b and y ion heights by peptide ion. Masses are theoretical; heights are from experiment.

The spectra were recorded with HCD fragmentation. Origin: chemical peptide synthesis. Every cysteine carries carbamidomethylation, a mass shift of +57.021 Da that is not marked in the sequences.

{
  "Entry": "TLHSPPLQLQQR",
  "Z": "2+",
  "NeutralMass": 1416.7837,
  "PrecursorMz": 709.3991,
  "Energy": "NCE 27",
  "peaks": [[175.119,2,"y1"],[303.178,1,"y2"],[352.198,40,"b3"],[431.236,2,"y3"],[439.230,43,"b4"],[441.761,1,"y7²⁺"],[490.288,31,"y8²⁺"],[533.804,4,"y9²⁺"],[544.320,2,"y4"],[602.333,48,"y10²⁺"],[658.875,2,"y11²⁺"],[672.379,2,"y5"],[882.516,10,"y7"],[979.568,100,"y8"],[1066.600,45,"y9"],[1203.659,4,"y10"]]
}

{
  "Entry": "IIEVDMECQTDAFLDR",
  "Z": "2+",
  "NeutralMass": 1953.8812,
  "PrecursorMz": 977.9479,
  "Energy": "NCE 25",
  "peaks": [[175.119,19,"y1"],[227.175,60,"b2"],[290.146,30,"y2"],[356.218,100,"b3"],[403.230,56,"y3"],[455.286,29,"b4"],[550.298,47,"y4"],[570.313,34,"b5"],[621.336,29,"y5"],[693.295,3,"y11²⁺"],[701.354,22,"b6"],[736.362,28,"y6"],[750.808,5,"y12²⁺"],[800.343,18,"y13²⁺"],[830.396,27,"b7"],[837.410,46,"y7"],[864.864,49,"y14²⁺"],[921.406,14,"y15²⁺"],[965.469,36,"y8"],[990.427,12,"b8"],[1118.486,5,"b9"],[1125.499,94,"y9"],[1219.533,5,"b10"],[1254.542,62,"y10"],[1334.560,4,"b11"],[1385.582,37,"y11"],[1405.597,4,"b12"],[1500.609,56,"y12"],[1552.666,4,"b13"],[1599.678,14,"y13"],[1728.720,5,"y14"]]
}

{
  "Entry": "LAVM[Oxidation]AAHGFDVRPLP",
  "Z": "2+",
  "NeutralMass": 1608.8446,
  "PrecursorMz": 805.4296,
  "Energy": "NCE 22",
  "peaks": [[116.071,2,"y1"],[326.207,7,"y3"],[431.232,8,"b4"],[482.309,10,"y4"],[502.269,6,"b5"],[573.307,13,"b6"],[581.377,100,"y5"],[642.830,12,"b12²⁺"],[663.835,18,"y12²⁺"],[696.404,6,"y6"],[710.365,22,"b7"],[713.369,23,"y13²⁺"],[747.898,49,"b14²⁺"],[748.888,7,"y14²⁺"],[767.387,5,"b8"],[843.472,6,"y7"],[900.494,32,"y8"],[914.455,6,"b9"],[1029.482,78,"b10"],[1037.553,26,"y9"],[1108.590,12,"y10"],[1128.551,6,"b11"],[1179.627,6,"y11"],[1284.652,6,"b12"]]
}

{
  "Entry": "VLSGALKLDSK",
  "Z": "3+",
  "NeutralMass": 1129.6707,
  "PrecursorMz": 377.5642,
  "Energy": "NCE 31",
  "peaks": [[147.113,25,"y1"],[213.160,14,"b2"],[234.145,100,"y2"],[295.679,2,"y5²⁺"],[349.172,10,"y3"],[352.221,3,"y6²⁺"],[357.213,12,"b4"],[387.740,5,"y7²⁺"],[416.250,20,"y8²⁺"],[459.766,63,"y9²⁺"],[462.256,23,"y4"],[516.308,17,"y10²⁺"],[541.334,3,"b6"],[590.351,31,"y5"],[703.435,22,"y6"],[774.472,9,"y7"],[831.493,23,"y8"],[918.525,22,"y9"]]
}